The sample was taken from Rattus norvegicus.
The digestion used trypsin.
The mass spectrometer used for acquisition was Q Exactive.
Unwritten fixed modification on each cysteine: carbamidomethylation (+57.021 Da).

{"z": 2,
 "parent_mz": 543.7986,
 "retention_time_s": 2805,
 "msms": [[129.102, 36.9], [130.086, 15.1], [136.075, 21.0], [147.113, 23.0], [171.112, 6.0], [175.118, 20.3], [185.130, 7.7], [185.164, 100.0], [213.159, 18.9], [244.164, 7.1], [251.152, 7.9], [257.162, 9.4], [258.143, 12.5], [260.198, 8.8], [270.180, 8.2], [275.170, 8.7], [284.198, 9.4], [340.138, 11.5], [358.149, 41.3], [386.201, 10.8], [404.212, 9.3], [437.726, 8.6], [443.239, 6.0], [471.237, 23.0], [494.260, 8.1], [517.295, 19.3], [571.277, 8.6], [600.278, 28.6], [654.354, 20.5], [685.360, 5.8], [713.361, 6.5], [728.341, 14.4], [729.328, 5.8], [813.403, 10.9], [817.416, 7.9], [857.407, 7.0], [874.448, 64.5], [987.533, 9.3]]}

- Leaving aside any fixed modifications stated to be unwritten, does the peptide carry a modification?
  None to report.

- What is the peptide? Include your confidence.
  VIGYHLEQK
Conf.: near certain, 99%
Lower-ranked matches: -

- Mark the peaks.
  129.102 is y(1)-H2O; 130.086 is y(1)-NH3; 136.075 is imm(Y); 147.113 is y(1); 171.112 is internal IG; 185.164 is a(2); 213.159 is b(2); 257.162 is y(2)-H2O; 258.143 is y(2)-NH3; 270.180 is b(3); 275.170 is y(2); 358.149 is internal GYH; 386.201 is y(3)-H2O; 404.212 is y(3); 437.726 is y(7)^2+; 494.260 is y(8)^2+; 517.295 is y(4); 654.354 is y(5); 817.416 is y(6); 857.407 is y(7)-NH3

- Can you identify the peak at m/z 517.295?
  The signal at m/z 517.295 corresponds to y(4), namely the last 4 residues (LEQK), charge 1+.

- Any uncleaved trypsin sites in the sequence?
  No missed sites.

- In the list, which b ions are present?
  b2 and b3.